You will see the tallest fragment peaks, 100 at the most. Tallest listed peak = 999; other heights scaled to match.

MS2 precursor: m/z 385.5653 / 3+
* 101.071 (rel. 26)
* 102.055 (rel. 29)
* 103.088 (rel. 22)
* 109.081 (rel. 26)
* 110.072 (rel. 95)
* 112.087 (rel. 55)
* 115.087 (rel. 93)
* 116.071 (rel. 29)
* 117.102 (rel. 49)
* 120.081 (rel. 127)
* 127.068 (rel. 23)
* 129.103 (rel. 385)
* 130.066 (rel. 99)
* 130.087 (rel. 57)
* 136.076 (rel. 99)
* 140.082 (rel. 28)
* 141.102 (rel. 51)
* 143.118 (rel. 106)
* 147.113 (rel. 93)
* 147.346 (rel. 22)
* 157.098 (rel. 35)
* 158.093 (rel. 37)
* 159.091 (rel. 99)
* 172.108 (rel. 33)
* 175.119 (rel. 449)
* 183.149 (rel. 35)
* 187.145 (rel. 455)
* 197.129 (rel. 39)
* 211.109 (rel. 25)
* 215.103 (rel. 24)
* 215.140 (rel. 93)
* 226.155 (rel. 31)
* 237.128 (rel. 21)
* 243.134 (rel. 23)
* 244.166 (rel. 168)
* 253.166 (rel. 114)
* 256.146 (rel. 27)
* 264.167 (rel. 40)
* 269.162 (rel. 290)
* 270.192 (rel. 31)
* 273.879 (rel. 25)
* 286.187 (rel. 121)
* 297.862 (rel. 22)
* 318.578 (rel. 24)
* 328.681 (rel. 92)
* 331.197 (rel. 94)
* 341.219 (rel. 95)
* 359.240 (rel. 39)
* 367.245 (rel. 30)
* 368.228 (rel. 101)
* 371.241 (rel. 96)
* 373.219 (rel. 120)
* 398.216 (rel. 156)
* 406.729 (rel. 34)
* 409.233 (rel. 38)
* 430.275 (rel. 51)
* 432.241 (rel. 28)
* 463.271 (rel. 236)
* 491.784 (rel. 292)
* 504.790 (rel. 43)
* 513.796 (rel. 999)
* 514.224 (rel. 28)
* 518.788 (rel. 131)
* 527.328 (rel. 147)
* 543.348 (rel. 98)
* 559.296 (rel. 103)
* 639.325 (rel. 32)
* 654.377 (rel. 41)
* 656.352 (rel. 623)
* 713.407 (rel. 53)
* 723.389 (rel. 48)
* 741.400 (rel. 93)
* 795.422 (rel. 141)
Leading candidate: KTIRPWSPR(me) - low
Precursor neutral mass: 1153.674 Da
What each peak is: Imm-R-17 = 112.087, Imm-W = 159.091, y1-17 = 172.108, y2-17 = 269.162, y2 = 286.187, y5^2 = 328.681, internal IRP = 367.245, internal TIR = 371.241, y3 = 373.219, y6-17^2 = 398.216, y6^2 = 406.729, y7^2 = 463.271, y8-18^2 = 504.790, y8^2 = 513.796, y4 = 559.296, y5-17 = 639.325, y5 = 656.352, y6-17 = 795.422

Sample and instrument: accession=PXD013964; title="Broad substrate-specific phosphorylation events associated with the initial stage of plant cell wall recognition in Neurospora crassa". The sample under study is from Neurospora crassa. Sample conditions: strain: FGSC 2489; genotype: wild type; medium: Vogel's salts, pre-grown on 2% sucrose; treatment: D-galacturonic acid + L-rhamnose; dose: 1 mM each; time: 2 minute. The peptides result from digestion with trypsin. Measurements were performed with Q Exactive as the instrument.